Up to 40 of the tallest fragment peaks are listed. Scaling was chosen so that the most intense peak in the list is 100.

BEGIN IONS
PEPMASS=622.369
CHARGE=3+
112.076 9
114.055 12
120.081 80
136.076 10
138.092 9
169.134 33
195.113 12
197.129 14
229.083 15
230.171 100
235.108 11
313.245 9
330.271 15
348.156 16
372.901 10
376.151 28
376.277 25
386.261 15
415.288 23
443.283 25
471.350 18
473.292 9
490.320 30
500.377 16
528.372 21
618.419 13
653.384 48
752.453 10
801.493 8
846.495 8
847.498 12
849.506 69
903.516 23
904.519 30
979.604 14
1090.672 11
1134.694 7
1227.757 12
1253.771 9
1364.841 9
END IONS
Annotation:
114.055 → b1
120.081 → imm(F)
136.076 → imm(Y)
169.134 → int(PV-CO)
197.129 → int(PV)
229.083 → b2
230.171 → whole tag
348.156 → a3
376.151 → b3
376.277 → y1
415.288 → int(K[+229.1629]G)
471.350 → int(LK[+229.1629])
473.292 → y2-NH3
490.320 → y2
528.372 → int(LK[+229.1629]G)
618.419 → int(FLK[+229.1629])
653.384 → y3
752.453 → y4
846.495 → b5
849.506 → y5
903.516 → b6
Peptide call: [+42.0106]-ADFLK[+229.1629]GLPVYNK[+229.1629]
Conf.: confident, 99%
Next best: none found
Modifications: acetylation on the N-terminus, a TMT 6/10/11-plex tag on K5 and a TMT 6/10/11-plex tag on K12; Calculated monoisotopic mass: 1864.0864 Da; Explained intensity: 71%; Bonds covered: 10 of 11; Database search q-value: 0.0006; Source protein: DET1- and DDB1-associated protein 1 (DDA1, Q9BW61); Organism: Homo sapiens

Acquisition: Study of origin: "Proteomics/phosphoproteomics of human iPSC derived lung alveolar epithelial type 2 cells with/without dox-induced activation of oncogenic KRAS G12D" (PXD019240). The origin of the sample is Homo sapiens. Sample details: strain: iPSC line with NKX2-1 GFP and SFTPC tdTomato reporters; material: iPSC-derived alveolar epithelial type 2 cells; genotype: doxycycline-inducible KRAS G12D in AAVS1; extract: whole proteome; tmt mix: doxycycline vs vehicle. For digestion, trypsin was used. Recorded on Q Exactive HF-X. Processing: isotope clusters collapsed and converted to charge 1; other peaks left as measured.